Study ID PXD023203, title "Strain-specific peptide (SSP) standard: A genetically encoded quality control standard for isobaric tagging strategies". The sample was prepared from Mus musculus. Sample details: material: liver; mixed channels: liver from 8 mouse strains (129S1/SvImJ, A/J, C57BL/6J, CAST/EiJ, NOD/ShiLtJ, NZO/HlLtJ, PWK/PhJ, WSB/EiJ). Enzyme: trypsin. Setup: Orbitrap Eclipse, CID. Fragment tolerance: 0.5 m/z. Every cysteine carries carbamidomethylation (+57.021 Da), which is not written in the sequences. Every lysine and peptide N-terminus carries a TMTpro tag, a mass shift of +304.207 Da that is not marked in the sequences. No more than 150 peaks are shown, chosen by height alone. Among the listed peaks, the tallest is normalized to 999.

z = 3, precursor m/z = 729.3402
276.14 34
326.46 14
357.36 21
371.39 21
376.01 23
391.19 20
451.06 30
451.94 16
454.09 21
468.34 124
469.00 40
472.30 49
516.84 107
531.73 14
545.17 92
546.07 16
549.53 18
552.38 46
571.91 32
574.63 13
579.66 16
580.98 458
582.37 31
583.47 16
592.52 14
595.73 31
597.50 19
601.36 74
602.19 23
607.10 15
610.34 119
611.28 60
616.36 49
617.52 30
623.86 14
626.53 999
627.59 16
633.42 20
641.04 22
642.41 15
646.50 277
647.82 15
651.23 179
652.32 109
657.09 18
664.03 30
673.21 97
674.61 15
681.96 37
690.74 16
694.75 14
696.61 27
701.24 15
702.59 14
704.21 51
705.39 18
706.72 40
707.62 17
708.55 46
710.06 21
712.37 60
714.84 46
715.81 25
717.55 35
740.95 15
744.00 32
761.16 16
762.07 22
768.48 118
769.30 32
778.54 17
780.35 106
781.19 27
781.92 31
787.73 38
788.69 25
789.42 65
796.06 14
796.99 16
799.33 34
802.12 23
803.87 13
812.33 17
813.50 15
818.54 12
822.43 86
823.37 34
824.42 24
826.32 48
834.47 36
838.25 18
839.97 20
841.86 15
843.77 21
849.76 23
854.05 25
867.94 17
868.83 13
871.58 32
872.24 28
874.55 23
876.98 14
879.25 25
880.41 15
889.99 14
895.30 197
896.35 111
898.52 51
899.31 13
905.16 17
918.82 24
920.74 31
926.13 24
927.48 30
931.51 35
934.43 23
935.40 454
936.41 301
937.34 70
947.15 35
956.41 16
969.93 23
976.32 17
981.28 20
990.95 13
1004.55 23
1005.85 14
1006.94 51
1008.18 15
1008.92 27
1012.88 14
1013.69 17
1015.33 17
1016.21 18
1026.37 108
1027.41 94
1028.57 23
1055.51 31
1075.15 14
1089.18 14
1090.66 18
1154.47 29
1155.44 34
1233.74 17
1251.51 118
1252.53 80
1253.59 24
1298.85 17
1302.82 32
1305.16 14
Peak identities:
- 626.53: y11++
- 580.98: b9++
- 935.40: b6
- 936.41: b6 13C
- 646.50: b10++
- 895.30: y7
- 651.23: y5
- 468.34: b6++
- 610.34: b3
- 768.48: b12++
- 1251.51: y11
- 896.35: y7 13C
- 1026.37: y8
- 516.84: b7++
- 780.35: y6
- 545.17: b8++
- 822.43: b5
- 1252.53: y11 13C
- 611.28: b3 13C
- 276.14: y2
- 823.37: b5 13C
- 582.37: a3
- 1154.47: y10
- 781.19: y6 13C
- 391.19: y3
Hits:
* SSMPDLPGAMDEPYDTR - 99%
Modifications: only the fixed ones
Molecular formula: C86[13C]7H145N21[15N]2O33S2
Share of listed intensity explained: 56%
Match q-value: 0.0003
From protein: Kynurenine--oxoglutarate transaminase 1 (Kyat1, Q8BTY1)
Protein's organism: Mus musculus
Precursor neutral mass: 2184.999 Da
Residues the ladder does not order: S1-M3, P4-D5, P13-Y14, T16-R17